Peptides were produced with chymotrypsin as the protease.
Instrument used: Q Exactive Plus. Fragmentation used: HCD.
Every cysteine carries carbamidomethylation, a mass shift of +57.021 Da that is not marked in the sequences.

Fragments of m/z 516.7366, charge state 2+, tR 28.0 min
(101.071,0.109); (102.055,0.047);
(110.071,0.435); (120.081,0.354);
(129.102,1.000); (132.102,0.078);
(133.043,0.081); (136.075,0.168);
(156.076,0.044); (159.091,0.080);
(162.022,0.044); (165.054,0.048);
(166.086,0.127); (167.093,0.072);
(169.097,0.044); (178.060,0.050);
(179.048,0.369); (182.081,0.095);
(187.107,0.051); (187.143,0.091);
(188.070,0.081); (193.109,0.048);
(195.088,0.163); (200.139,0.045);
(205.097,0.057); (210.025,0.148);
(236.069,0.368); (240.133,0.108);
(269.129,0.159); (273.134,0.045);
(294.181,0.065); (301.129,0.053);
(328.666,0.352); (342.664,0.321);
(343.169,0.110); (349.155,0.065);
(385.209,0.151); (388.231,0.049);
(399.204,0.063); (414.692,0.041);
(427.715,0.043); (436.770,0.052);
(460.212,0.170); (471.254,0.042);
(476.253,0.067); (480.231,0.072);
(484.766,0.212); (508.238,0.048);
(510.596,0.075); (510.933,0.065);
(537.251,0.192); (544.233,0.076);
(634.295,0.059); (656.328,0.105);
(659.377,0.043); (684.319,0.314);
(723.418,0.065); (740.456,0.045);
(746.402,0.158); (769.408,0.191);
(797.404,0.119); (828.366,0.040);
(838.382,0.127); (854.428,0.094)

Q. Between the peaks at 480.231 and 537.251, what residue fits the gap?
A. It works out to 57.020, which fits glycine (G) (residue mass 57.021).

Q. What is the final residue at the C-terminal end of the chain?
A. That is cysteine (C).

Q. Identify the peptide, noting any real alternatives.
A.
  RGEHGFIGC	0.99

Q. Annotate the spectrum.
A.
ion	m/z
imm H	110.071
y1	179.048
y2	236.069
imm F	120.081
b6 2+	342.664
b6	684.319
b5	537.251
a7	769.408
b5 2+	269.129
b7	797.404
b3	343.169
a6	656.328
b8	854.428
imm C(cam)	133.043
b4	480.231
y3	349.155
b7 2+	399.204
imm E	102.055
b8 2+	427.715

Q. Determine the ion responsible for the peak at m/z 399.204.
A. m/z 399.204 corresponds to b7 2+, i.e. the first 7 residues (RGEHGFI), charge 2+.

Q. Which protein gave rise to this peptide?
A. Fascin (FSCN1, Q16658), residues 389 to 397.

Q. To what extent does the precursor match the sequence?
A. The calculated m/z is 516.7376, so the error is -2.0 ppm.

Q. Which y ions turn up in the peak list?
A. y1, y2 and y3.